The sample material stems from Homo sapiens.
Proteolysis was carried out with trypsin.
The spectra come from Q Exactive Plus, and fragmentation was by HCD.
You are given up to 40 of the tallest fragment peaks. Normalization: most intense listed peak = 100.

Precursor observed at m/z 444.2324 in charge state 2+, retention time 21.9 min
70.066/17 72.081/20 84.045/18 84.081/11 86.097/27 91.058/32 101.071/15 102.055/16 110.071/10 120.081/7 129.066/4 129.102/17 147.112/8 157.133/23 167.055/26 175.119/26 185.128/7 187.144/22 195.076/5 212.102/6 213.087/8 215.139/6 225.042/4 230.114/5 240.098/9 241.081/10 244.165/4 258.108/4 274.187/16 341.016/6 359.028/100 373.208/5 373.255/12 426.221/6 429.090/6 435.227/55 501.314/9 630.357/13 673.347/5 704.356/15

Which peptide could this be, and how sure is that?
QEEQVVR - almost certain

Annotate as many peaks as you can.
435.227,parent-H2O++
175.119,y(1)+
72.081,immonium V
84.045,immonium E-H2O
274.187,y(2)+
102.055,immonium E
101.071,a(1)+
630.357,y(5)+
373.255,y(3)+
241.081,b(2)-NH3+
501.314,y(4)+
240.098,b(2)-H2O+
230.114,a(2)+
258.108,b(2)+

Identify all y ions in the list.
y1, y2, y3, y4 and y5.

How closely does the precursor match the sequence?
That is an error of -0.7 ppm, since the calculated m/z is 444.2327.

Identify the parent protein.
Transducin beta-like protein 3 (TBL3, Q12788), residues 647 to 653.

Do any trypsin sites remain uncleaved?
The peptide contains none.